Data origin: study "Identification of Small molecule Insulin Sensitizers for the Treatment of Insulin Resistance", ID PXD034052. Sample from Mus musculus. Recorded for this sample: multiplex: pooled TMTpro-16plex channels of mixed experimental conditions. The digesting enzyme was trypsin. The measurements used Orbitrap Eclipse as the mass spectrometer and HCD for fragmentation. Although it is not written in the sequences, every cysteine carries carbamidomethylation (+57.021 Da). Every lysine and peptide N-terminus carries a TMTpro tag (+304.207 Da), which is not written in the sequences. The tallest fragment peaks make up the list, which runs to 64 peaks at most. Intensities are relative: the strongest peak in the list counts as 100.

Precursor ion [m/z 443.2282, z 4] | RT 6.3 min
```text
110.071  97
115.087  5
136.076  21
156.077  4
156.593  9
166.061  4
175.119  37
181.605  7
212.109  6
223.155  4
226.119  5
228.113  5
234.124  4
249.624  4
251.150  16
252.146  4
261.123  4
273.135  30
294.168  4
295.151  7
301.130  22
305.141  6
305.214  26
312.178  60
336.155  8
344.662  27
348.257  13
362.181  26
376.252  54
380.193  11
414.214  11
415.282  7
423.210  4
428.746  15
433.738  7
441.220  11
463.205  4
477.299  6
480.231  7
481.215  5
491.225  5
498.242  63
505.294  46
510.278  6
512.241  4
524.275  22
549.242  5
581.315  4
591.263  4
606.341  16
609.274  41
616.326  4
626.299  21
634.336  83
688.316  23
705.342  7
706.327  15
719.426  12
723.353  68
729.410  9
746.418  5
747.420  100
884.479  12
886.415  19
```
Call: AEELHYPQGEHR
Posterior probability: 99%
Mass error: +1.1 ppm
Intensity explained: 88%
Backbone bonds with an ion: 11 of 11
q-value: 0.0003
Protein: Reticulocalbin-2 (Rcn2, Q8BP92)
Protein positions: 28-39
Species: Mus musculus
Measured neutral mass: 1768.884 Da
Stretches of unproven order: none
Matched peaks:
```text
110.071  97 H immonium
115.087  5 ?
136.076  21 Y immonium
156.077  4 ?
156.593  9 y2^2+
166.061  4 ?
175.119  37 y1
181.605  7 ?
212.109  6 y3-H2O^2+
223.155  4 int LH-CO
226.119  5 int PQ
228.113  5 ?
234.124  4 ?
249.624  4 y4^2+
251.150  16 int LH
252.146  4 ?
261.123  4 int YP
273.135  30 int HY-CO
294.168  4 y2-H2O
295.151  7 y2-NH3
301.130  22 int HY
305.141  6 y5-NH3^2+
305.214  26 whole tag
312.178  60 y2
336.155  8 ?
344.662  27 ?
348.257  13 a1
362.181  26 y6^2+
376.252  54 b1
380.193  11 int ELH
414.214  11 int LHY
415.282  7 ?
423.210  4 y3-H2O
428.746  15 ?
433.738  7 b5-H2O^2+
441.220  11 y3
463.205  4 ?
477.299  6 a2
480.231  7 y4-H2O
481.215  5 y4-NH3
491.225  5 ?
498.242  63 y4
505.294  46 b2
510.278  6 ?
512.241  4 y8^2+
524.275  22 b6^2+
549.242  5 int PQGEH
581.315  4 ?
591.263  4 ?
606.341  16 a3
609.274  41 y5-NH3
616.326  4 b3-H2O
626.299  21 y5
634.336  83 b3
688.316  23 ?
705.342  7 y6-H2O
706.327  15 y6-NH3
719.426  12 a4
723.353  68 y6
729.410  9 b4-H2O
746.418  5 ?
747.420  100 b4
884.479  12 b5
886.415  19 y7
```